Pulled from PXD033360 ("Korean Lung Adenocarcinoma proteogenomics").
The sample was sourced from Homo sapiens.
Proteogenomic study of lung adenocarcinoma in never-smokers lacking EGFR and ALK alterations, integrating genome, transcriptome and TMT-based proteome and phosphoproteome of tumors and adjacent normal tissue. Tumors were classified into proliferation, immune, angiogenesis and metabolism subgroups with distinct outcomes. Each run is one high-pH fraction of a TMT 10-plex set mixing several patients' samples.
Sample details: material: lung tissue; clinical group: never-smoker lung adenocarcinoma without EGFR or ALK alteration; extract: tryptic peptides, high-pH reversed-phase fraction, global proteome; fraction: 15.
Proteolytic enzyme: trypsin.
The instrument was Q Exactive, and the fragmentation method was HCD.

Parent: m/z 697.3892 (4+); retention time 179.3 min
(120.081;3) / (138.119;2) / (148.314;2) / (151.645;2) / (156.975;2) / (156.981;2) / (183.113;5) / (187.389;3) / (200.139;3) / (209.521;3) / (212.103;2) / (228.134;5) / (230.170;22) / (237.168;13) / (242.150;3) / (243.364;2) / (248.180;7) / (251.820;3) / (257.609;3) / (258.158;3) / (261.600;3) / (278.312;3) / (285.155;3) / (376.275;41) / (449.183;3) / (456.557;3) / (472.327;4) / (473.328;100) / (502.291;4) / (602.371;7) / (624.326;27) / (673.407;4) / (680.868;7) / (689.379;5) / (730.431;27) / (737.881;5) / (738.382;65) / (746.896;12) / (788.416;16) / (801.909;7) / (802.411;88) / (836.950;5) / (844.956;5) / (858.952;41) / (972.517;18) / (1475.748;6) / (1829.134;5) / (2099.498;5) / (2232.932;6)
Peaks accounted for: imm F 120.081; int(LN-28) 200.139; int(LN) 228.134; whole tag 230.170; y2^2 237.168; int(QI) 242.150; int(NLG) 285.155; y1 376.275; y2 473.328; b6^2 502.291; y3 602.371; b8^2 624.326; y4 673.407; b9^2 680.868; y5 730.431; b10^2 738.382; b11^2 802.411; b12^2 858.952; b14^2 972.517; b10 1475.748
Assignment: (+229.16)-ELFRVEEDLDQILNLGAEPK(+229.16)
Reliability: 0.99
Runners-up: nothing close
Elemental formula: C119[13C]8H206N28[15N]2O39; Theoretical neutral mass: 2785.5268 Da; Precursor error: +0.3 ppm; Intensity explained: 80%; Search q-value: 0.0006; Protein: HCLS1-binding protein 3 (HS1BP3, Q53T59); Residues: 304-323; Organism: Homo sapiens; Precursor neutral mass: 2785.528 Da; Order not shown by the fragments: E1-E6, E7-D8, L13-N14